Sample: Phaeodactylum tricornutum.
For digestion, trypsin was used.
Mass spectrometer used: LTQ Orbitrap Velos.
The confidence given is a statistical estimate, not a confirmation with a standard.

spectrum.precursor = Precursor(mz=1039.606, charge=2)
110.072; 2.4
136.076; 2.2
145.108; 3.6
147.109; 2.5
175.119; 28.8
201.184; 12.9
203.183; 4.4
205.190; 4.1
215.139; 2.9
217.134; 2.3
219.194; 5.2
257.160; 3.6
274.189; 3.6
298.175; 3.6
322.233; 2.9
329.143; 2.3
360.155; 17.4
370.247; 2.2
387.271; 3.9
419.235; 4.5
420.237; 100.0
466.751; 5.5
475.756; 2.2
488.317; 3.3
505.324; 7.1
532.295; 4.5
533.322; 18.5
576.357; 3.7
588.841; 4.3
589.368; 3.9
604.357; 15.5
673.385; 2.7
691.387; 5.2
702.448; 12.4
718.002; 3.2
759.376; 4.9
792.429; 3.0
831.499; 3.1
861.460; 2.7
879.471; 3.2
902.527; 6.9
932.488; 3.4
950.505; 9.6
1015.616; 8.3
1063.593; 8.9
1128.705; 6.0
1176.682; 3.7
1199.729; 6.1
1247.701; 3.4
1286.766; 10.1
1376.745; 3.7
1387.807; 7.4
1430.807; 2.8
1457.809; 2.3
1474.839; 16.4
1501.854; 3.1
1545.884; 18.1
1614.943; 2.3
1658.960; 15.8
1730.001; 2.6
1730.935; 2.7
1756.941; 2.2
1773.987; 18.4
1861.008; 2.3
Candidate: [+304.2054]-DIASTSALLAELTTLVR - high
Theoretical neutral mass: 2077.1937 Da
Matched intensity: 73%
Backbone bonds with an ion: 16 of 16
From protein: t-SNARE coiled-coil homology domain-containing protein (PHATRDRAFT_31489, B7FRG9)
Location: 67-83
Taxon: Phaeodactylum tricornutum
Precursor neutral mass: 2077.197 Da
Ion assignments: y1 +R 175.119; y2 +V 274.189; y3 +L 387.271; y4 +T 488.317; y5 +T 589.368; y6 +L 702.448; y7 +E 831.499; y8 +A 902.527; y9 +L 1015.616; y10 +L 1128.705; y11 +A 1199.729; y12 +S 1286.766; y13 +T 1387.807; y14 +S 1474.839; y15 +A 1545.884; y16 +I 1658.960; b1 +[+304.2054]-D 420.237; b2 +I 533.322; b3 +A 604.357; b4 +S 691.387; b5 +T 792.429; b6 +S 879.471; b7 +A 950.505; b8 +L 1063.593; b9 +L 1176.682; b10 +A 1247.701; b11 +E 1376.745; y2-NH3 257.160; y3-NH3 370.247; y14-NH3 1457.809; b4-H2O 673.385; b6-H2O 861.460; b7-H2O 932.488; a2 505.324; a3 576.357; int LT 215.139